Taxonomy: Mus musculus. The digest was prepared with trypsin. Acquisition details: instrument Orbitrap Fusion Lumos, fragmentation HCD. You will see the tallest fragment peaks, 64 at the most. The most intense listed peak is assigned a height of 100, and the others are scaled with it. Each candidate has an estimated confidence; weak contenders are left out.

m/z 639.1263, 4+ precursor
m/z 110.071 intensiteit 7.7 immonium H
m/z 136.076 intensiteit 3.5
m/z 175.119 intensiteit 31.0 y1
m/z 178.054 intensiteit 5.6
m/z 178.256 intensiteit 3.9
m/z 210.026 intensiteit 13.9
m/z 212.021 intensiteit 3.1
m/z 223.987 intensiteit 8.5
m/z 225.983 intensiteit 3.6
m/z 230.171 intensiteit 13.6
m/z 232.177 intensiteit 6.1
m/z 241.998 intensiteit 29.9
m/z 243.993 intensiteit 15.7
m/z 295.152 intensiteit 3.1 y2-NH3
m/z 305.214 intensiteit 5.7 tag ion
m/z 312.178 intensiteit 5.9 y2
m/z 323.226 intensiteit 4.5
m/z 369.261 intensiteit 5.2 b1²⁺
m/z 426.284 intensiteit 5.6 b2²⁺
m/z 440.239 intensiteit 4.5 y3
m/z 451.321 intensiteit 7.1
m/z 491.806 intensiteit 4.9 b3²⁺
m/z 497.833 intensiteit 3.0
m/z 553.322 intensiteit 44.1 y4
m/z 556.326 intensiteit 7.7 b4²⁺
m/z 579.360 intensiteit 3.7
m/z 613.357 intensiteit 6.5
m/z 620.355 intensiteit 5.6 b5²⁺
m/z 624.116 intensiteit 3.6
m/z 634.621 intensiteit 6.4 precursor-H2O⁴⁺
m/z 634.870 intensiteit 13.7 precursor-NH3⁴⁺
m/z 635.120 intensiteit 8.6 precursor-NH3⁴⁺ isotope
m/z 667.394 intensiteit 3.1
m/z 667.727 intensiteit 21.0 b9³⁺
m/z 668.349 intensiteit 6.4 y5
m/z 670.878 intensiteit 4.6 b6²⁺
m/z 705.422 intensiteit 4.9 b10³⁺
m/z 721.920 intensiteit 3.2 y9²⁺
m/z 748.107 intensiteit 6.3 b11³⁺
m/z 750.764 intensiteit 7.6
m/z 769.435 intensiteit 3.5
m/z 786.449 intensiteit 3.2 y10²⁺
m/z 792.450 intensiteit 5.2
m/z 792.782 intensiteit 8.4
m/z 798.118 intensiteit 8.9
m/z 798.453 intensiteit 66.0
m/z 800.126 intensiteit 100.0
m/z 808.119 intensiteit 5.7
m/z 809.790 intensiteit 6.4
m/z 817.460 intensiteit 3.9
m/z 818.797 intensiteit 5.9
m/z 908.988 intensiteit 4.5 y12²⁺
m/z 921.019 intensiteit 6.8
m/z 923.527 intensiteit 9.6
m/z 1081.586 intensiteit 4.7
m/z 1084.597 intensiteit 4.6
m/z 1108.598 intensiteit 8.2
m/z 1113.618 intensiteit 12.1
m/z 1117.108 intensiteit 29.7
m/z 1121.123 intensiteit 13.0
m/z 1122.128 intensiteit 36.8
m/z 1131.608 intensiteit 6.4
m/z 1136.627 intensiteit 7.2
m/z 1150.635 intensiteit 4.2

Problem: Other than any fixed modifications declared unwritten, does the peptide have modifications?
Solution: Affirmative: a TMTpro tag on the N-terminus, a TMTpro tag on K1 and a TMTpro tag on K8.

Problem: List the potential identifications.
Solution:
1. (+304.21)-K(+304.21)NMEQTIK(+304.21)DLQHR (firm, 99%)